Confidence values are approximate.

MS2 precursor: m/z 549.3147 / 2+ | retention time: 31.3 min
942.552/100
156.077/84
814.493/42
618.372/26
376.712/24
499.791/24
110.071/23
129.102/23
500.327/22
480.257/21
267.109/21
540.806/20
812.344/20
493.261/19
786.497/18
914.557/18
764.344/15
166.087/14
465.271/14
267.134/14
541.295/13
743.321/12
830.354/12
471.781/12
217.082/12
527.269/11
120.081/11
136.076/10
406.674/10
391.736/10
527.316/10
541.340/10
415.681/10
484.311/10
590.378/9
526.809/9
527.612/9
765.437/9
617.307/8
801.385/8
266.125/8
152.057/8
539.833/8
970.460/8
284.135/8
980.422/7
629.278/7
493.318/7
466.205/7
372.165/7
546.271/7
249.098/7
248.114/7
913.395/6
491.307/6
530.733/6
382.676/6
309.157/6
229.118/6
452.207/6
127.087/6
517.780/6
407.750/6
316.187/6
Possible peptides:
- KRFSVPVQH [very likely, 90%]
Mods: none
Calculated mass: 1096.6142 Da
Explained intensity: 46%
Backbone bonds with an ion: 3 of 8
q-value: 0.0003
Protein match: Copine-1 (CPNE1, Q99829)
Taxon: Homo sapiens
Observed mass: 1096.615 Da
Identified fragments: 942.552 b8, 156.077 y1, 814.493 b7, 618.372 b5, 110.071 H immonium, 480.257 y4, 267.109 y2-NH3, 540.806 prec-NH3 2+, 786.497 a7, 914.557 a8, 471.781 b8 2+, 120.081 F immonium, 590.378 a5, 266.125 y2-H2O, 284.135 y2, 407.750 b7 2+

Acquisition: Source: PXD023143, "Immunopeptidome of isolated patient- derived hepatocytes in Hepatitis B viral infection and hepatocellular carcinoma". Sample from Homo sapiens. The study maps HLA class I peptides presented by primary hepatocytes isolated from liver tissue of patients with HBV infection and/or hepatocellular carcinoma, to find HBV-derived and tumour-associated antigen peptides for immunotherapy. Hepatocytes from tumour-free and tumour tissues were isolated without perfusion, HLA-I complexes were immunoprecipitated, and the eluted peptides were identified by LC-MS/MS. Recorded for this sample: extract: HLA-I bound peptides (immunoprecipitation). Take into account that no protease digestion was applied to these peptides. The spectra come from Orbitrap Fusion Lumos, and fragmentation was by HCD.